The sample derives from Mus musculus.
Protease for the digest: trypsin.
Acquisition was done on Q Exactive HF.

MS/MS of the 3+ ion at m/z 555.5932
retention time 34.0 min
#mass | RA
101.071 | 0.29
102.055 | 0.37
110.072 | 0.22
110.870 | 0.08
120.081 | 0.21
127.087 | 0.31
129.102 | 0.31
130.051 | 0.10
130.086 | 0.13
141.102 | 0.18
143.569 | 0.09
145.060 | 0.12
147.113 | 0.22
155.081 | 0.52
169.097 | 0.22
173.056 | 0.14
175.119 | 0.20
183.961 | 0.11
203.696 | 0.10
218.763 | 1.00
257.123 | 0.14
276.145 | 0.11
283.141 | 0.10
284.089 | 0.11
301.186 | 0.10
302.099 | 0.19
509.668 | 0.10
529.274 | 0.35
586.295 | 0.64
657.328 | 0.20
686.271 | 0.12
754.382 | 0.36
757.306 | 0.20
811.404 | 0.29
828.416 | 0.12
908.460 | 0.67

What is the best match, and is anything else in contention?
DGEAGAQGAPGPAGPAGER
P(correct): 99%
Other possibilities: nothing close

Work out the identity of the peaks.
908.46 is y10, 586.30 is y6, 155.08 is int. PG, 102.06 is immonium E, 754.38 is y8, 529.27 is y5, 127.09 is int. PG-CO, 811.40 is y9, 101.07 is immonium Q, 169.10 is int. AP, 757.31 is b9, 657.33 is y7, 175.12 is y1, 302.10 is b3, 141.10 is int. AP-CO, 173.06 is b2, 257.12 is int. GAQ, 686.27 is b8, 145.06 is a2, 284.09 is b3-H2O, 283.14 is int. GAPG

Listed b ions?
b2, b3, b8 and b9.

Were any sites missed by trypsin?
No.